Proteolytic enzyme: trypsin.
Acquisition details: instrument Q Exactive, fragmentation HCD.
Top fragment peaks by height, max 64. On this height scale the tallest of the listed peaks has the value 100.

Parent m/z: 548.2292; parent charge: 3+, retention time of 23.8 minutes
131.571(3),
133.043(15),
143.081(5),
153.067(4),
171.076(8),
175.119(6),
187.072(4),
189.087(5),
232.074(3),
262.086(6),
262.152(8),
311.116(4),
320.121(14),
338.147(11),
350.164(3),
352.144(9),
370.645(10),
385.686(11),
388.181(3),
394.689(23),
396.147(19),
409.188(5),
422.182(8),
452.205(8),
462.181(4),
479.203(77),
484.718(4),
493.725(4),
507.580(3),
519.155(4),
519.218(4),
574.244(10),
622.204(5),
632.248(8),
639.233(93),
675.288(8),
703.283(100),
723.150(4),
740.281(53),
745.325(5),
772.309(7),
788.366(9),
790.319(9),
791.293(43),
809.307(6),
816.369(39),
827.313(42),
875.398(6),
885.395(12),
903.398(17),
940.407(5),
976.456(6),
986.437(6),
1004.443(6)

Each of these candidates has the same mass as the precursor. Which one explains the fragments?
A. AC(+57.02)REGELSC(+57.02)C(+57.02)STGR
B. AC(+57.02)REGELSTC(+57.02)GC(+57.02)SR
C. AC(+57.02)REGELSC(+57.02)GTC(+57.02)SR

B; AC(+57.02)REGELSTC(+57.02)GC(+57.02)SR. A count of matched b and y ions gives 13 for A, 19 for B and 15 for C.

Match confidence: near certain, 99%
Fragment ions: 133.043 [C(cam) immonium] | 171.076 [internal-ST-H2O] | 175.119 [y1+] | 187.072 [internal-EG] | 189.087 [internal-ST] | 232.074 [b2+] | 262.086 [internal-TC(+57.02)] | 262.152 [y2+] | 311.116 [y5-H2O++] | 320.121 [y5++] | 352.144 [b6++] | 370.645 [y6++] | 388.181 [b3+] | 422.182 [y3+] | 452.205 [b8++] | 462.181 [y4-NH3+] | 479.203 [y4+] | 493.725 [b9-H2O++] | 574.244 [b5+] | 622.204 [y5-NH3+] | 639.233 [y5+] | 675.288 [a6+] | 703.283 [b6+] | 740.281 [y6+] | 809.307 [y7-H2O+] | 816.369 [b7+] | 827.313 [y7+] | 875.398 [a8+] | 885.395 [b8-H2O+] | 903.398 [b8+] | 940.407 [y8+] | 976.456 [a9+] | 986.437 [b9-H2O+] | 1004.443 [b9+]